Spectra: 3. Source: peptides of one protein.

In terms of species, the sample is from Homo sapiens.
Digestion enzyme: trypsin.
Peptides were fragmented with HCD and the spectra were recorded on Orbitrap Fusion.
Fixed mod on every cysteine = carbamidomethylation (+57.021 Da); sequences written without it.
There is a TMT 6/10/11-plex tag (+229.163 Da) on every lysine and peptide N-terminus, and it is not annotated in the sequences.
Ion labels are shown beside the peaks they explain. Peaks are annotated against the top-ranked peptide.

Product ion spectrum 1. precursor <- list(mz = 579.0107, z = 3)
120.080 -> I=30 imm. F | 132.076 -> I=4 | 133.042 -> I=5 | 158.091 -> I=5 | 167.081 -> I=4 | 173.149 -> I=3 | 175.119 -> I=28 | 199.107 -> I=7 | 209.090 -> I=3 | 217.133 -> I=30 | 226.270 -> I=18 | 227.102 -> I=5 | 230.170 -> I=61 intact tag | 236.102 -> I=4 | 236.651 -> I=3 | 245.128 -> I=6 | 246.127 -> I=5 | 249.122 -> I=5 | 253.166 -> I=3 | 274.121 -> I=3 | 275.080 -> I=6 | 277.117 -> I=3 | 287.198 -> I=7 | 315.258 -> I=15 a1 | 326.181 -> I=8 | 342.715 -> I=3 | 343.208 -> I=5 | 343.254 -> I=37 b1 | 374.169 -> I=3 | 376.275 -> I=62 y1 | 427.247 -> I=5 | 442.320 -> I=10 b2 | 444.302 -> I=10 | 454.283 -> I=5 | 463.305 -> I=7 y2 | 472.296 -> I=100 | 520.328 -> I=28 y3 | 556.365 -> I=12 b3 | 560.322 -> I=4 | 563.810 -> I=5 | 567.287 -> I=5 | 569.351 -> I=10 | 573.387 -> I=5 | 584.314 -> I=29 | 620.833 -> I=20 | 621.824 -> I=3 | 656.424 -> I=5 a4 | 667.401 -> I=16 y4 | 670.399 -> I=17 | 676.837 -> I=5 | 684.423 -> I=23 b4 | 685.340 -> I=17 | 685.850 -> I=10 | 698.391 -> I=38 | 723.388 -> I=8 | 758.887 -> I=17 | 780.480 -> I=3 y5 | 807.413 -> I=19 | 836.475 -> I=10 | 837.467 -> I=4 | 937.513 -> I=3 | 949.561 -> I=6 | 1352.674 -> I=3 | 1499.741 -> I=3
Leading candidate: IVNQPSSLFGSK 99%

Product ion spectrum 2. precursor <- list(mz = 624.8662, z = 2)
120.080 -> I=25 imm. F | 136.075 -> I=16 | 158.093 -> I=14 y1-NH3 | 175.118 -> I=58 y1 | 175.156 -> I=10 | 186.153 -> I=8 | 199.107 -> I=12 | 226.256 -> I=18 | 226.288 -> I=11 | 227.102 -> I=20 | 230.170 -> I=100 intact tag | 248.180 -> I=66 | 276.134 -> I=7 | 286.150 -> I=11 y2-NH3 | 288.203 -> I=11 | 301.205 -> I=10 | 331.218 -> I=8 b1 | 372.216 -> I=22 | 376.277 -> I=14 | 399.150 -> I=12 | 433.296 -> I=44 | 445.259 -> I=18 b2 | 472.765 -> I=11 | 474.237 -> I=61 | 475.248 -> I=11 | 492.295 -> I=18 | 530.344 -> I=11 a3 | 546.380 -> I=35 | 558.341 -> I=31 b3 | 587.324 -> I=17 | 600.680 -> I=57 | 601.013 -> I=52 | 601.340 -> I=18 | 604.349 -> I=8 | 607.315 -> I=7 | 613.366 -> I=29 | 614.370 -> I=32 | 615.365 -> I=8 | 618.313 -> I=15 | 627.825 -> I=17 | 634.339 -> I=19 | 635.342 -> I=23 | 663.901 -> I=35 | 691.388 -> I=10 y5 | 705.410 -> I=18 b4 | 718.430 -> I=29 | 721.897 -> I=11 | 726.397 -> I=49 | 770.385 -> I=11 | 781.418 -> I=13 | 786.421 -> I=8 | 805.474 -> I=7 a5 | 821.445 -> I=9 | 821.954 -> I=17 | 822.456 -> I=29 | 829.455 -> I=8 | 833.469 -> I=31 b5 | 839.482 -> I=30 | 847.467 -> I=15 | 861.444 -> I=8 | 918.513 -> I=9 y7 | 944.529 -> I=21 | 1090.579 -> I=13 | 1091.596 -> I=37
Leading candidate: TNIFQIQR 99%

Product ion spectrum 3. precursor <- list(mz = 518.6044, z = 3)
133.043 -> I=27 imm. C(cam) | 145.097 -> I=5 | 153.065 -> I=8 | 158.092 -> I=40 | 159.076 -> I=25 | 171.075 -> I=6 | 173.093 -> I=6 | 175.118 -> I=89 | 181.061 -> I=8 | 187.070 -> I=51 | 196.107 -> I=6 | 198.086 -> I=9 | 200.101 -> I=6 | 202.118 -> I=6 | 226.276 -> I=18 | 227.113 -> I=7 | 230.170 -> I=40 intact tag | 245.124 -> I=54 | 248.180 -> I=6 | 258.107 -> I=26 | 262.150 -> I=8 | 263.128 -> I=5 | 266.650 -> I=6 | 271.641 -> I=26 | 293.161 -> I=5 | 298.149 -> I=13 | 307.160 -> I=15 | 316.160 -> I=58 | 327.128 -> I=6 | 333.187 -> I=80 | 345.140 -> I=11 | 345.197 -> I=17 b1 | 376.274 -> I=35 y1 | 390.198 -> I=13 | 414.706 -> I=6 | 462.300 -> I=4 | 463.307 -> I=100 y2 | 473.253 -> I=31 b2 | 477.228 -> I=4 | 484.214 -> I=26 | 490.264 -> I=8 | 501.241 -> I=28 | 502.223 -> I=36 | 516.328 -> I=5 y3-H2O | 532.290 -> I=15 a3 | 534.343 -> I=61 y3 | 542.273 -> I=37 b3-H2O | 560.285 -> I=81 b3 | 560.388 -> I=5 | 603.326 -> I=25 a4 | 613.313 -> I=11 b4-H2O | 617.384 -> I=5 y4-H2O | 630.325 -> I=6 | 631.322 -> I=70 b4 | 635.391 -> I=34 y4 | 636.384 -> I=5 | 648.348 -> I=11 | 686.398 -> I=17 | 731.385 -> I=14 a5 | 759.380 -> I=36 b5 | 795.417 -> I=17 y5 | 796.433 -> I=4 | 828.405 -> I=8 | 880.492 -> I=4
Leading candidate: DQSAQCTASK 99%

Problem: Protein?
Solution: E3 ubiquitin-protein ligase HUWE1 (HUWE1, Q7Z6Z7).